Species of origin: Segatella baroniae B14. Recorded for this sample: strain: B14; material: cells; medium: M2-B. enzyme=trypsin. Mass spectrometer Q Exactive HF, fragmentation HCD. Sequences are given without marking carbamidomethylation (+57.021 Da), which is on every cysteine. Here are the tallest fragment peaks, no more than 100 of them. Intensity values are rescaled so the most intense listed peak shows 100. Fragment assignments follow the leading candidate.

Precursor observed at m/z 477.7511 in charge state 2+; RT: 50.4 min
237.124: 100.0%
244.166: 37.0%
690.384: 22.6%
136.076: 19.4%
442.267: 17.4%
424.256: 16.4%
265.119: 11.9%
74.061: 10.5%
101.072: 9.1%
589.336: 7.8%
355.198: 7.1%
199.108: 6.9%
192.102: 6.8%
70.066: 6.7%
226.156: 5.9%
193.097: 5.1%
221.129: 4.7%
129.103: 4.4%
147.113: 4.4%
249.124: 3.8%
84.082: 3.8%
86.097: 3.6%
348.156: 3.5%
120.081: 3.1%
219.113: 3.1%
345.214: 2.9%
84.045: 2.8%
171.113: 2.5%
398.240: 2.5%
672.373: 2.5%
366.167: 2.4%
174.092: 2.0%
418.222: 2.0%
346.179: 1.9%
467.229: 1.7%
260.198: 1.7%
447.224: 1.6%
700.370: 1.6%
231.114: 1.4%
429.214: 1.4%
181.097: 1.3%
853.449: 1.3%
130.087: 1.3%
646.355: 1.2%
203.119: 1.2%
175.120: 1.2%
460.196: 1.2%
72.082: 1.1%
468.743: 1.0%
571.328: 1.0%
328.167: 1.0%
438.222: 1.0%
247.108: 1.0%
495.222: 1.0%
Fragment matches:
| m/z | ion |
|---|---|
| 147.11 | y1 +K |
| 244.17 | y2 +P |
| 345.21 | y3 +T |
| 442.27 | y4 +P |
| 589.34 | y5 +F |
| 690.38 | y6 +T |
| 853.45 | y7 +Y |
| 265.12 | b2 +TY |
| 366.17 | b3 +T |
| 129.10 | y1-H2O |
| 130.09 | y1-NH3 |
| 226.16 | y2-H2O |
| 424.26 | y4-H2O |
| 571.33 | y5-H2O |
| 672.37 | y6-H2O |
| 418.22 | y7-H2O 2+ |
| 247.11 | b2-H2O |
| 348.16 | b3-H2O |
| 495.22 | b4-H2O |
| 74.06 | a1 |
| 237.12 | a2 |
| 468.74 | parent-H2O 2+ |
| 171.11 | internal PT-CO |
| 181.10 | internal PT-H2O |
| 199.11 | internal PT |
| 221.13 | internal TF-CO |
| 231.11 | internal TF-H2O |
| 249.12 | internal TF |
| 328.17 | internal TFP-H2O |
| 346.18 | internal TFP |
| 447.22 | internal TFPT |
| 70.07 | imm. P |
| 84.08 | imm. K-NH3 |
| 120.08 | imm. F |
| 136.08 | imm. Y |
Rank 1: TYTFPTPK (confidence 0.99)
Chemical formula: C46H67N9O13 | Mass error: +1.9 ppm | Intensity explained: 85% | Bond coverage: 7 of 7 | Observed mass: 953.488 Da